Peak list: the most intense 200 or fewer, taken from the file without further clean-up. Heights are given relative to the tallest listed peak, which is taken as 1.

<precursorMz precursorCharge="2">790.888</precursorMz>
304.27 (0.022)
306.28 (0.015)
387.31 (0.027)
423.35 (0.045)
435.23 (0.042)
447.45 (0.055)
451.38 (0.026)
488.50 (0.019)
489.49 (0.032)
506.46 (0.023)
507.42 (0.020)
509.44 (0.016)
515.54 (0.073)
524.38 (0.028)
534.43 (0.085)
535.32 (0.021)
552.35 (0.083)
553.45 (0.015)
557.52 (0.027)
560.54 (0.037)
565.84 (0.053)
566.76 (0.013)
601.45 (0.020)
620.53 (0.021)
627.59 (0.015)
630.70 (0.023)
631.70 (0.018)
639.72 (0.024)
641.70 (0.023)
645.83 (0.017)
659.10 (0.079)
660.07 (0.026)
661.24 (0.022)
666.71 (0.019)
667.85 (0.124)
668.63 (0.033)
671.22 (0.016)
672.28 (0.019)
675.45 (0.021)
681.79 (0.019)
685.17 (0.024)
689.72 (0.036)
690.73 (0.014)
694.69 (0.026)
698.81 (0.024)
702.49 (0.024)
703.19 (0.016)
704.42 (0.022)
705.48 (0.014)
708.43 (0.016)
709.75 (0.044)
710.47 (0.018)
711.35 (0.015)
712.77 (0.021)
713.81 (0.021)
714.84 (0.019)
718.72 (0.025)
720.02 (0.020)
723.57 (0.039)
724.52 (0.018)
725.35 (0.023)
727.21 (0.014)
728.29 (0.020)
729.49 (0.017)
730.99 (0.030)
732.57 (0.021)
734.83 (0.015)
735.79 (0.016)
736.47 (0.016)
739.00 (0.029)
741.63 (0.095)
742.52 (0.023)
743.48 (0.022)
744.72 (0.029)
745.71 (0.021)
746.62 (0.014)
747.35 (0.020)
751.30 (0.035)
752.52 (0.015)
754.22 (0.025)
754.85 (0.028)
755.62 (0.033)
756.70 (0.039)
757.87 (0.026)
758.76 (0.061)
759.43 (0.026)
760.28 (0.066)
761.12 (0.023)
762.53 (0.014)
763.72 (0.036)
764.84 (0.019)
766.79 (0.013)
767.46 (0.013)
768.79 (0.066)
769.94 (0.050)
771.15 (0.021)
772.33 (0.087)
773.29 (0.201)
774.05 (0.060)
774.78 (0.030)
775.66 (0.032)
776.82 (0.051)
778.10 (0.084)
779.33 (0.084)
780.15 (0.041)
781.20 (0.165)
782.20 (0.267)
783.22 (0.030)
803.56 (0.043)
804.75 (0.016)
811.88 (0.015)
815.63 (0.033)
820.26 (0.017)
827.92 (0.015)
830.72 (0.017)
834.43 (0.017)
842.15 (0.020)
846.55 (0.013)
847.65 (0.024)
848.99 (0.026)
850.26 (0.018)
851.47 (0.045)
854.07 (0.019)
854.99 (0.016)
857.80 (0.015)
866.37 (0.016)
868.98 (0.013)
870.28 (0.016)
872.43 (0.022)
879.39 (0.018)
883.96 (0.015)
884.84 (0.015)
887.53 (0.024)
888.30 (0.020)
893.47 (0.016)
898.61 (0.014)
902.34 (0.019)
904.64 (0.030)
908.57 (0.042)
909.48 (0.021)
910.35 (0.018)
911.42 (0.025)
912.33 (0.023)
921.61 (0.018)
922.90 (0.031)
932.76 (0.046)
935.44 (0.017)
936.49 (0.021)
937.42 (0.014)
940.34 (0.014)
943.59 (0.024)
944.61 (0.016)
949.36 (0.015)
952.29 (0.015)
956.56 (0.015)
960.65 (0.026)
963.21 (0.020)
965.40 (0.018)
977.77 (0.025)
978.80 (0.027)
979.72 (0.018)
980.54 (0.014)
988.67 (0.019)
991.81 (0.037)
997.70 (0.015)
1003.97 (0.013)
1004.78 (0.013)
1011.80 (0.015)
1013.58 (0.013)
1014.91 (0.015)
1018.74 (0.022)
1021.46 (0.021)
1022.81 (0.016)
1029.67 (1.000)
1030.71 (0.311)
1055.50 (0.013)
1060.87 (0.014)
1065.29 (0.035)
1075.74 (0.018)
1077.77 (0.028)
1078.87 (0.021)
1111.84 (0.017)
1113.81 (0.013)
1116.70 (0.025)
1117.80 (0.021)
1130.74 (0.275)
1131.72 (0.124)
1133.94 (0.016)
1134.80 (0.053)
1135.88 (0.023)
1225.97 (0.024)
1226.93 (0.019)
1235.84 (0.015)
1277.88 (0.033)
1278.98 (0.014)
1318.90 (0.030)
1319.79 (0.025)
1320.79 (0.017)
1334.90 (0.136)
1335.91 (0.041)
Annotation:
y4+	447.45
y5+ +I	560.54
y7+ +NE	803.56
y9+ +PE	1029.67
y10+ +T	1130.74
y12+ +GF	1334.90
y12++	667.85
y13++ +F	741.63
b3+ +VFG	304.27
b4+ +F	451.38
b5+ +T	552.35
b10+	1134.80
b5-H2O+	534.43
b10-H2O+	1116.70
p-H2O++	782.20
b5-H2O+ iso1	535.32
b5+ iso1	553.45
y7+ iso1	804.75
y9+ iso1	1030.71
y10+ iso1	1131.72
b10+ iso1	1135.88
y12+ iso1	1335.91
Sequence: VFGFTPENEITNGR
Probability: 99%
Mods: none | Elemental formula: C70H105N19O23 | Cleavages seen: 8 of 13 | Precursor neutral mass: 1579.761 Da | Order not shown by the fragments: P6-E7, N8-E9, T11-R14

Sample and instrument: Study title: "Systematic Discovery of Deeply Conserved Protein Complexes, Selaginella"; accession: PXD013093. Species sampled: Selaginella moellendorffii. Recorded for this sample: run type: fraction series; material: green tissue; extract: native protein extract, size exclusion chromatography; fraction: SEC fraction 05. Proteolysis was carried out with trypsin. Spectrometer: Orbitrap Fusion Lumos. Fragment tolerance: 0.5 m/z.